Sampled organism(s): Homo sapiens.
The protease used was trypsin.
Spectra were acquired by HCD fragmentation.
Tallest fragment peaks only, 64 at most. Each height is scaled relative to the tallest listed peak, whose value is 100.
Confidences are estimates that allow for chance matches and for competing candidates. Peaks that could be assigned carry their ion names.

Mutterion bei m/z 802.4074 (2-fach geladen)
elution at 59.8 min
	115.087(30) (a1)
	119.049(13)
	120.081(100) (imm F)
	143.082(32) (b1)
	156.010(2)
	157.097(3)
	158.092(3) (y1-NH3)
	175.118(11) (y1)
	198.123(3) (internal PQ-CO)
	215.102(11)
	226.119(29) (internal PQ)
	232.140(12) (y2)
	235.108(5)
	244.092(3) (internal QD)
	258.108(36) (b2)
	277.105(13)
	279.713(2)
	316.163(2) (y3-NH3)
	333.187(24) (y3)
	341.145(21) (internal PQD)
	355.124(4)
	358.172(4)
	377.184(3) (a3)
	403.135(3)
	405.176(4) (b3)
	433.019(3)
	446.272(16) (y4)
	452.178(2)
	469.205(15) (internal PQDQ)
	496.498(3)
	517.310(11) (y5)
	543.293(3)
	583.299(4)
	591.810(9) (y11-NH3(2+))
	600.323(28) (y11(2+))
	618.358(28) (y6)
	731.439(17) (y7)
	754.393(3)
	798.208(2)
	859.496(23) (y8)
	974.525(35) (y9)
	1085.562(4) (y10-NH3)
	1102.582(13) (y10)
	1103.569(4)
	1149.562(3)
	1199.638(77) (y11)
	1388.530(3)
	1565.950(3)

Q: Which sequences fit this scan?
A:
#1 [Carbamyl]-VDFPQDQLTALTGR 99%